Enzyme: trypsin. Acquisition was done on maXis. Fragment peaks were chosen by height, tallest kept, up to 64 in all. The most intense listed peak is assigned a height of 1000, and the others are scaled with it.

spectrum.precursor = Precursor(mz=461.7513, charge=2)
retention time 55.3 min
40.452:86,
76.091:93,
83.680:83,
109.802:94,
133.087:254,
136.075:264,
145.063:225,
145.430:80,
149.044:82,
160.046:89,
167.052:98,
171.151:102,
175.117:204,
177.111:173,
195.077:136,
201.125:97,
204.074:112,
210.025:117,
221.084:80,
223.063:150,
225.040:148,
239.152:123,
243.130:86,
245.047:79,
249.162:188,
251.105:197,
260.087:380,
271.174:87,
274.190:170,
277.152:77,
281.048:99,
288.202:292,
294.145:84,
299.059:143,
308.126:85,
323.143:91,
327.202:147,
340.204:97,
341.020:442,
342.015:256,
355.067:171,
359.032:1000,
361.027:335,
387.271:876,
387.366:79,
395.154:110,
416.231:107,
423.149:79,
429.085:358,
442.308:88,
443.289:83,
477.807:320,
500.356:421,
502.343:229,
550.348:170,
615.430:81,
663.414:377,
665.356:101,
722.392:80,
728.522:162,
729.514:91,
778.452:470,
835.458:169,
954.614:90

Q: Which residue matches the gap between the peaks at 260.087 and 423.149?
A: For a gap of 163.062, the match is tyrosine (Y), with residue mass 163.063.

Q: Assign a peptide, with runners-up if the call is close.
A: SGDYLVRI (almost certain)

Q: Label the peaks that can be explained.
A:
136.075: imm Y
145.063: b2
260.087: b3
271.174: y2-NH3
288.202: y2
387.271: y3
395.154: a4
423.149: b4
500.356: y4
663.414: y5
778.452: y6
835.458: y7

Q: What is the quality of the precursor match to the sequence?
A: The m/z should be 461.7533 in theory, so the error is -4.3 ppm.

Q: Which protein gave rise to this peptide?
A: Uncharacterized protein (CHLRE_16g685277v5, A8JA80), residues 431 to 438.